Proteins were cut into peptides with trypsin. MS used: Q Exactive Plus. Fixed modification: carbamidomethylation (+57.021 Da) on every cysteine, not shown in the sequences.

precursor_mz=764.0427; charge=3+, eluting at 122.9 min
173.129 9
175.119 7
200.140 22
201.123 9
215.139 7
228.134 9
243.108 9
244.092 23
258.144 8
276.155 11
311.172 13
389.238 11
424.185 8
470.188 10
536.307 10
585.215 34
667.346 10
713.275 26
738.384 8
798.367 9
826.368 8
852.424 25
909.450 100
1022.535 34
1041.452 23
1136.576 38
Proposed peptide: LSQPEDQDQINIGNAMFIEK
ID confidence: fairly high, 90%
Also possible: none in contention
Calculated mass: 2289.0947 Da; Share of listed intensity explained: 94%; Cleavages seen: 12 of 19; Neutral mass: 2289.106 Da; Order taken from the database: L1-S2, Q3-Q7, D8-Q9, E19-K20
Peaks accounted for: y2 at 276.155, y3 at 389.238, y4 at 536.307, y5 at 667.346, y6 at 738.384, y7 at 852.424, y8 at 909.450, y9 at 1022.535, y10 at 1136.576, b2 at 201.123, b7 at 798.367, b9 at 1041.452, y2-H2O at 258.144, b3-H2O at 311.172, a2 at 173.129, int IN-CO at 200.140, int IN at 228.134, int GNA at 243.108, int DQ at 244.092, int QPED at 470.188, int PEDQD at 585.215, int PEDQDQ at 713.275